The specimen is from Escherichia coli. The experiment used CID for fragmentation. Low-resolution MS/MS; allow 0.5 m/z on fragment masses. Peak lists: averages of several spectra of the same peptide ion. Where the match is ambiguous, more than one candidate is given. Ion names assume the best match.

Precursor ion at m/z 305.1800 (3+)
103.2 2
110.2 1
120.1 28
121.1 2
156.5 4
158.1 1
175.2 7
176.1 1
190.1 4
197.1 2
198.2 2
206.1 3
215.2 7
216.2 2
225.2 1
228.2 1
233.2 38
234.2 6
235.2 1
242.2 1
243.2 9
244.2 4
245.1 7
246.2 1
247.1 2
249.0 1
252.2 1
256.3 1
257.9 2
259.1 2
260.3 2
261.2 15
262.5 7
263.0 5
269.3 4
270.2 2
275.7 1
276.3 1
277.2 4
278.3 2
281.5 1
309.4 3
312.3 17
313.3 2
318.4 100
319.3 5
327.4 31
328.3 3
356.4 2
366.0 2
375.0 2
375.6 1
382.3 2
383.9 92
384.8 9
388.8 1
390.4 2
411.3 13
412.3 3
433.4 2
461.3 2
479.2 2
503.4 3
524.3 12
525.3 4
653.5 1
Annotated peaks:
175.2 → y1
312.3 → y2
411.3 → y3
524.3 → y4
327.4 → y5++
383.9 → y6++
261.2 → b2
503.4 → b4
318.4 → y5-H2O++
233.2 → a2
243.2 → b2-H2O or b4-H2O++
120.1 → Imm-F
412.3 → y3 iso1
525.3 → y4 iso1
Call: FLELVHR
Confidence: high, 99%
Elemental formula: C43H68N12O10
Calculated mass: 912.5181 Da
Intensity explained: 73%
Backbone bonds with an ion: 6 of 6
Protein's organism: Escherichia coli